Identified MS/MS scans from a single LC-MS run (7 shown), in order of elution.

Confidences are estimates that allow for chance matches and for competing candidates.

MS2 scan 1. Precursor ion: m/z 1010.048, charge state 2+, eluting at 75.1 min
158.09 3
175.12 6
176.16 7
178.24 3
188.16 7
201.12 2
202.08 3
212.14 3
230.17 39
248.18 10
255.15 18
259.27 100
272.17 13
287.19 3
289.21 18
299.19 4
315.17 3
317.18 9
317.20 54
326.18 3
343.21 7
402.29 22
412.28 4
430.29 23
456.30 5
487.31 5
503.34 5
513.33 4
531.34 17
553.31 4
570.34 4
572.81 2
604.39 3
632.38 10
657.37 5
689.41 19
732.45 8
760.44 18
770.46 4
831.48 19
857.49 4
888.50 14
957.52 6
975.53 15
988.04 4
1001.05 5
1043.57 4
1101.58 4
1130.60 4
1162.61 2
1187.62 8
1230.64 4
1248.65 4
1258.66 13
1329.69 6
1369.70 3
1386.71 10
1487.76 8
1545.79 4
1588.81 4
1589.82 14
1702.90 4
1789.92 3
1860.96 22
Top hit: [+229.1629]-SITTGAAGSWSLSNLAPR via the M+1 peak
Assignment confidence: 99%
Close rivals: none in contention
Calculated mass: 2017.0795 Da; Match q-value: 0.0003; Stretches of unproven order: none
Interpreted peaks:
158.09 3 y1-NH3+
175.12 6 y1+
176.16 7 n/a
178.24 3 n/a
188.16 7 n/a
201.12 2 SL internal
202.08 3 SN internal
212.14 3 n/a
230.17 39 cleaved tag
248.18 10 n/a
255.15 18 y2-NH3+
259.27 100 n/a
272.17 13 y2+
287.19 3 n/a
289.21 18 a1+
299.19 4 n/a
315.17 3 LSN internal
317.18 9 n/a
317.20 54 b1+
326.18 3 y3-NH3+
343.21 7 y3+
402.29 22 a2+
412.28 4 b2-H2O+
430.29 23 b2+
456.30 5 y4+
487.31 5 n/a
503.34 5 a3+
513.33 4 b3-H2O+
531.34 17 b3+
553.31 4 y5-NH3+
570.34 4 y5+
572.81 2 n/a
604.39 3 a4+
632.38 10 b4+
657.37 5 y6+
689.41 19 b5+
732.45 8 a6+
760.44 18 b6+
770.46 4 y7+
831.48 19 b7+
857.49 4 y8+
888.50 14 b8+
957.52 6 b9-H2O+
975.53 15 b9+
988.04 4 n/a
1001.05 5 parent-NH3++
1043.57 4 y9+
1101.58 4 n/a
1130.60 4 y10+
1162.61 2 n/a
1187.62 8 y11+
1230.64 4 b11-H2O+
1248.65 4 b11+
1258.66 13 y12+
1329.69 6 y13+
1369.70 3 y14-NH3+
1386.71 10 y14+
1487.76 8 y15+
1545.79 4 b14-NH3+
1588.81 4 y16+
1589.82 14 y16+ isotope
1702.90 4 n/a
1789.92 3 n/a
1860.96 22 n/a

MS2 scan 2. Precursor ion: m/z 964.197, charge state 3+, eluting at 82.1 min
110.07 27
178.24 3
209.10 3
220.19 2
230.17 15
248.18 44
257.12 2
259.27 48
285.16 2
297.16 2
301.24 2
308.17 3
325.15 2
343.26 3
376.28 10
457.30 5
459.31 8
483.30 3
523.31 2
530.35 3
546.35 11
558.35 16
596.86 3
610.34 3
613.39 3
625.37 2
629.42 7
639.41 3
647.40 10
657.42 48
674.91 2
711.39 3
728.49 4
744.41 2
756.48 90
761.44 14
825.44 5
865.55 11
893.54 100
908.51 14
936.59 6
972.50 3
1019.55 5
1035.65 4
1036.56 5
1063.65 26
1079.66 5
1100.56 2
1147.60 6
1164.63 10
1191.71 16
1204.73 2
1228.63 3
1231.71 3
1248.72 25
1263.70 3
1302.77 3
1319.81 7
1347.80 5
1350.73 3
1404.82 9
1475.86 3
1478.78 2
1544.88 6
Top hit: [+229.1629]-LNTVVHAVQGVGASVQQFNTSM[+15.9949]K[+229.1629] via the M+1 peak
Assignment confidence: 99%
Close rivals: none in contention
Calculated mass: 2888.5584 Da; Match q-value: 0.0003; Stretches of unproven order: A7-V8, S14-V15
Interpreted peaks:
110.07 27 Imm-H
178.24 3 n/a
209.10 3 HA internal
220.19 2 n/a
230.17 15 cleaved tag
248.18 44 n/a
257.12 2 QQ internal
259.27 48 n/a
285.16 2 VQG internal
297.16 2 n/a
301.24 2 n/a
308.17 3 VHA internal
325.15 2 n/a
343.26 3 b1+
376.28 10 y1+
457.30 5 b2+
459.31 8 y2-CH4SO+
483.30 3 n/a
523.31 2 y2+
530.35 3 a3+
546.35 11 y3-CH4SO+
558.35 16 b3+
596.86 3 n/a
610.34 3 y3+
613.39 3 n/a
625.37 2 n/a
629.42 7 a4+
639.41 3 b4-H2O+
647.40 10 y4-CH4SO+
657.42 48 b4+
674.91 2 n/a
711.39 3 y4+
728.49 4 a5+
744.41 2 n/a
756.48 90 b5+
761.44 14 y5-CH4SO+
825.44 5 y5+
865.55 11 a6+
893.54 100 b6+
908.51 14 y6-CH4SO+
936.59 6 n/a
972.50 3 y6+
1019.55 5 n/a
1035.65 4 a8+
1036.56 5 y7-CH4SO+
1063.65 26 b8+
1079.66 5 n/a
1100.56 2 y7+
1147.60 6 n/a
1164.63 10 y8-CH4SO+
1191.71 16 b9+
1204.73 2 n/a
1228.63 3 y8+
1231.71 3 b10-NH3+
1248.72 25 b10+
1263.70 3 y9-CH4SO+
1302.77 3 n/a
1319.81 7 a11+
1347.80 5 b11+
1350.73 3 y10-CH4SO+
1404.82 9 b12+
1475.86 3 b13+
1478.78 2 y12-CH4SO+
1544.88 6 b14-H2O+

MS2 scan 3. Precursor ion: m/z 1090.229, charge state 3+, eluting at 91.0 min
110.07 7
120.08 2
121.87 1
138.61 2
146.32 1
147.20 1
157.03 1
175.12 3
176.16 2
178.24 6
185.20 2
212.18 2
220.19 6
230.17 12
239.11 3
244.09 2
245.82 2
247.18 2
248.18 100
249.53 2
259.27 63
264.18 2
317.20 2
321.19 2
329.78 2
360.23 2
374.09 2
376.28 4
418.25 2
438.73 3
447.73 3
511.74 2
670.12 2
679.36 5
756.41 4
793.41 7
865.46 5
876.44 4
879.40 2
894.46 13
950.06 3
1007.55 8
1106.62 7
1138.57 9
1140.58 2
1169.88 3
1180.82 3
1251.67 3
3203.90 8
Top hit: [+229.1629]-STFNNTIVTITDTHGNAISWSSAGALGFR via the M+1 peak
Assignment confidence: 85%
Close rivals: none in contention
Calculated mass: 3266.6523 Da; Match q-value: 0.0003; Stretches of unproven order: F3-N4, T9-A17, S19-W20, S21-F28
Interpreted peaks:
110.07 7 Imm-H
120.08 2 Imm-F
121.87 1 n/a
138.61 2 n/a
146.32 1 n/a
147.20 1 n/a
157.03 1 n/a
175.12 3 y1+
176.16 2 n/a
178.24 6 n/a
185.20 2 n/a
212.18 2 n/a
220.19 6 n/a
230.17 12 cleaved tag
239.11 3 n/a
244.09 2 n/a
245.82 2 n/a
247.18 2 n/a
248.18 100 n/a
249.53 2 n/a
259.27 63 n/a
264.18 2 n/a
317.20 2 b1+
321.19 2 n/a
329.78 2 n/a
360.23 2 n/a
374.09 2 n/a
376.28 4 n/a
418.25 2 b2+
438.73 3 n/a
447.73 3 n/a
511.74 2 n/a
670.12 2 n/a
679.36 5 b4+
756.41 4 n/a
793.41 7 b5+
865.46 5 y9+
876.44 4 b6-H2O+
879.40 2 n/a
894.46 13 b6+
950.06 3 n/a
1007.55 8 b7+
1106.62 7 b8+
1138.57 9 y11+
1140.58 2 n/a
1169.88 3 n/a
1180.82 3 n/a
1251.67 3 y12+
3203.90 8 n/a

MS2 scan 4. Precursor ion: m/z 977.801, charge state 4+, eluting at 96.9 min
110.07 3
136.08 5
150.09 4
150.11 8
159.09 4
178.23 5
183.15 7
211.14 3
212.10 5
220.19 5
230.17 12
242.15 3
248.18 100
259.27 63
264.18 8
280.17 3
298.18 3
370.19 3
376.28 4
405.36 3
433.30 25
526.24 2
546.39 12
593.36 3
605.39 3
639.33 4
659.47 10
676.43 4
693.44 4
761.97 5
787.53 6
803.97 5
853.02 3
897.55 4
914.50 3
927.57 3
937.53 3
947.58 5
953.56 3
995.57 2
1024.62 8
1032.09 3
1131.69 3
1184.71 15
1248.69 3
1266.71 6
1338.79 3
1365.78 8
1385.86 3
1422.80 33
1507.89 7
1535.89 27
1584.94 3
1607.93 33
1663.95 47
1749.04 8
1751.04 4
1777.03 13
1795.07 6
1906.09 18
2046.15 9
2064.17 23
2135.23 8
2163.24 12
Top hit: [+229.1629]-SSPRPSIPAGSVGIAGLQTGVYPISTPGGWQLIGK[+229.1629] via the M+1 peak
Assignment confidence: 85%
Close rivals: none in contention
Calculated mass: 3906.1773 Da; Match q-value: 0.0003; Stretches of unproven order: S1-S11, Q18-G20, V21-T26, P27-W30
Interpreted peaks:
110.07 3 n/a
136.08 5 Imm-Y
150.09 4 n/a
150.11 8 n/a
159.09 4 Imm-W
178.23 5 n/a
183.15 7 n/a
211.14 3 n/a
212.10 5 PGG internal
220.19 5 n/a
230.17 12 cleaved tag
242.15 3 GIA internal
248.18 100 n/a
259.27 63 n/a
264.18 8 n/a
280.17 3 PSI-H2O internal
298.18 3 PSI internal
370.19 3 n/a
376.28 4 y1+
405.36 3 n/a
433.30 25 y2+
526.24 2 PGGWQ internal
546.39 12 y3+
593.36 3 n/a
605.39 3 n/a
639.33 4 PGGWQL internal
659.47 10 y4+
676.43 4 n/a
693.44 4 n/a
761.97 5 n/a
787.53 6 y5+
803.97 5 b15++
853.02 3 n/a
897.55 4 n/a
914.50 3 n/a
927.57 3 n/a
937.53 3 b7-NH3+
947.58 5 n/a
953.56 3 n/a
995.57 2 n/a
1024.62 8 n/a
1032.09 3 b20++
1131.69 3 n/a
1184.71 15 y9+
1248.69 3 b11-H2O+
1266.71 6 b11+
1338.79 3 n/a
1365.78 8 b12+
1385.86 3 n/a
1422.80 33 b13+
1507.89 7 a14+
1535.89 27 b14+
1584.94 3 n/a
1607.93 33 n/a
1663.95 47 b16+
1749.04 8 a17+
1751.04 4 n/a
1777.03 13 b17+
1795.07 6 n/a
1906.09 18 n/a
2046.15 9 n/a
2064.17 23 n/a
2135.23 8 n/a
2163.24 12 n/a

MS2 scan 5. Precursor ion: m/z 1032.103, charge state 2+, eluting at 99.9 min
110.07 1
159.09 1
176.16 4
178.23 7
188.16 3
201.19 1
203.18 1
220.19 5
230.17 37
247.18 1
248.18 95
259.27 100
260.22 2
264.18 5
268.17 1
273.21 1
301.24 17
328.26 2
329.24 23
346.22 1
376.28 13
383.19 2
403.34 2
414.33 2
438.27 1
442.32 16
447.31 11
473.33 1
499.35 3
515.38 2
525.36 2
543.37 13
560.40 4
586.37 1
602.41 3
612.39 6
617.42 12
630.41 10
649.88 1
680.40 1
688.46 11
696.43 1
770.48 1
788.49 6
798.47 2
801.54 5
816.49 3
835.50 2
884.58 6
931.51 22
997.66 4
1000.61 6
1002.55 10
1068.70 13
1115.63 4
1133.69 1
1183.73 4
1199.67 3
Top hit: [+229.1629]-VLTSWN[+0.9840]ALM[+15.9949]IAGLAK[+229.1629]
Assignment confidence: 99%
Close rivals: none in contention
Calculated mass: 2062.1902 Da; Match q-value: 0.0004; Stretches of unproven order: none
Interpreted peaks:
110.07 1 n/a
159.09 1 Imm-W
176.16 4 n/a
178.23 7 n/a
188.16 3 n/a
201.19 1 n/a
203.18 1 n/a
220.19 5 n/a
230.17 37 cleaved tag
247.18 1 n/a
248.18 95 n/a
259.27 100 n/a
260.22 2 n/a
264.18 5 n/a
268.17 1 n/a
273.21 1 n/a
301.24 17 a1+
328.26 2 n/a
329.24 23 b1+
346.22 1 n/a
376.28 13 y1+
383.19 2 n/a
403.34 2 n/a
414.33 2 a2+
438.27 1 n/a
442.32 16 b2+
447.31 11 y2+
473.33 1 n/a
499.35 3 n/a
515.38 2 a3+
525.36 2 b3-H2O+
543.37 13 b3+
560.40 4 y3+
586.37 1 n/a
602.41 3 a4+
612.39 6 b4-H2O+
617.42 12 y4+
630.41 10 b4+
649.88 1 n/a
680.40 1 n/a
688.46 11 y5+
696.43 1 n/a
770.48 1 n/a
788.49 6 a5+
798.47 2 b5-H2O+
801.54 5 y6+
816.49 3 b5+
835.50 2 n/a
884.58 6 y7-CH4SO+
931.51 22 b6+
997.66 4 y8-CH4SO+
1000.61 6 n/a
1002.55 10 b7+
1068.70 13 y9-CH4SO+
1115.63 4 b8+
1133.69 1 n/a
1183.73 4 y10-CH4SO+
1199.67 3 n/a

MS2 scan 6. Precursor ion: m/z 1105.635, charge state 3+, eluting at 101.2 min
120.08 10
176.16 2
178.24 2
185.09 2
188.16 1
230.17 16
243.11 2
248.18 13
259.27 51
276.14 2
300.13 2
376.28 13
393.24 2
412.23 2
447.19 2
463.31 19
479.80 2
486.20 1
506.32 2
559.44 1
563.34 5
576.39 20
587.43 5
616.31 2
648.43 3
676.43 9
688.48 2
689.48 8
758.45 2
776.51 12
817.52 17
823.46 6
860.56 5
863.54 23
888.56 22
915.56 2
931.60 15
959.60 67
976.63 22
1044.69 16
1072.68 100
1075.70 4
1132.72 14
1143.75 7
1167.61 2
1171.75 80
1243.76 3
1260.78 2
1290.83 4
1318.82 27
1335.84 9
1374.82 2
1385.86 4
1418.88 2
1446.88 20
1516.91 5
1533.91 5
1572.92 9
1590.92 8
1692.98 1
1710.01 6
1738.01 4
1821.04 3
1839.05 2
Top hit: [+229.1629]-K[+229.1629]TEAALVFQSGFTTNQGVLSSILSK[+229.1629] via the M+1 peak
Assignment confidence: 98%
Close rivals: none in contention
Calculated mass: 3312.8902 Da; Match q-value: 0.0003; Stretches of unproven order: none
Interpreted peaks:
120.08 10 Imm-F
176.16 2 n/a
178.24 2 n/a
185.09 2 n/a
188.16 1 n/a
230.17 16 cleaved tag
243.11 2 NQ internal
248.18 13 n/a
259.27 51 n/a
276.14 2 FQ internal
300.13 2 NQG internal
376.28 13 y1+
393.24 2 n/a
412.23 2 n/a
447.19 2 n/a
463.31 19 y2+
479.80 2 n/a
486.20 1 n/a
506.32 2 n/a
559.44 1 a1+
563.34 5 n/a
576.39 20 y3+
587.43 5 b1+
616.31 2 n/a
648.43 3 n/a
676.43 9 n/a
688.48 2 b2+
689.48 8 y4+
758.45 2 b10-H2O++
776.51 12 y5+
817.52 17 b3+
823.46 6 n/a
860.56 5 a4+
863.54 23 y6+
888.56 22 b4+
915.56 2 n/a
931.60 15 a5+
959.60 67 b5+
976.63 22 y7+
1044.69 16 a6+
1072.68 100 b6+
1075.70 4 y8+
1132.72 14 y9+
1143.75 7 a7+
1167.61 2 n/a
1171.75 80 b7+
1243.76 3 y10-NH3+
1260.78 2 y10+
1290.83 4 a8+
1318.82 27 b8+
1335.84 9 n/a
1374.82 2 y11+
1385.86 4 n/a
1418.88 2 a9+
1446.88 20 b9+
1516.91 5 n/a
1533.91 5 b10+
1572.92 9 b11-H2O+
1590.92 8 b11+
1692.98 1 n/a
1710.01 6 a12+
1738.01 4 b12+
1821.04 3 b13-H2O+
1839.05 2 b13+

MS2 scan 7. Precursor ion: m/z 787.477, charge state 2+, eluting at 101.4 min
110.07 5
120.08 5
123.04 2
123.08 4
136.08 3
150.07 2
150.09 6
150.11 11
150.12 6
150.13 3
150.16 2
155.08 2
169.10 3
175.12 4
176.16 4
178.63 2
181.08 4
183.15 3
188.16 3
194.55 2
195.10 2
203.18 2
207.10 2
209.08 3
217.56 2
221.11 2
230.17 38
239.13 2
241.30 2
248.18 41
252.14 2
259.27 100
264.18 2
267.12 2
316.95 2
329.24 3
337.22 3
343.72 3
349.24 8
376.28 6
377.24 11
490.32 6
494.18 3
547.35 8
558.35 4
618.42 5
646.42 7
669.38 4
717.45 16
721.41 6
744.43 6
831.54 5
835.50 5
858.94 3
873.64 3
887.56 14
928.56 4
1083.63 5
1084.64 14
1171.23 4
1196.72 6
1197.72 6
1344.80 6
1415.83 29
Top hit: [+229.1629]-FLGVAIGPPIFGR via the M+1 peak
Assignment confidence: 99%
Close rivals: none in contention
Calculated mass: 1571.9391 Da; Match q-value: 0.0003; Stretches of unproven order: I6-G7, P8-G12
Interpreted peaks:
110.07 5 n/a
120.08 5 Imm-F
123.04 2 n/a
123.08 4 n/a
136.08 3 n/a
150.07 2 n/a
150.09 6 n/a
150.11 11 n/a
150.12 6 n/a
150.13 3 n/a
150.16 2 n/a
155.08 2 n/a
169.10 3 n/a
175.12 4 y1+
176.16 4 n/a
178.63 2 n/a
181.08 4 n/a
183.15 3 n/a
188.16 3 n/a
194.55 2 n/a
195.10 2 n/a
203.18 2 n/a
207.10 2 n/a
209.08 3 n/a
217.56 2 n/a
221.11 2 n/a
230.17 38 cleaved tag
239.13 2 n/a
241.30 2 n/a
248.18 41 n/a
252.14 2 n/a
259.27 100 n/a
264.18 2 n/a
267.12 2 n/a
316.95 2 n/a
329.24 3 n/a
337.22 3 n/a
343.72 3 n/a
349.24 8 a1+
376.28 6 n/a
377.24 11 b1+
490.32 6 b2+
494.18 3 n/a
547.35 8 b3+
558.35 4 n/a
618.42 5 a4+
646.42 7 b4+
669.38 4 y6-NH3+
717.45 16 b5+
721.41 6 n/a
744.43 6 n/a
831.54 5 n/a
835.50 5 n/a
858.94 3 n/a
873.64 3 n/a
887.56 14 b7+
928.56 4 n/a
1083.63 5 y11+
1084.64 14 y11+ isotope
1171.23 4 n/a
1196.72 6 y12+
1197.72 6 y12+ isotope
1344.80 6 n/a
1415.83 29 n/a

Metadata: The sample was obtained from Bacillus subtilis PY79. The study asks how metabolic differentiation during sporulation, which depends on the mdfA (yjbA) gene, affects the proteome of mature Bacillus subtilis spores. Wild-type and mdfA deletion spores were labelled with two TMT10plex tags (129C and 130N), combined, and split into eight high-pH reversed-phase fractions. Sample conditions: strain: PY79; material: mature spores; extract: high pH reversed-phase peptide fraction; fraction: 8. Digestion protease: trypsin. Instrument for these spectra: Orbitrap Fusion.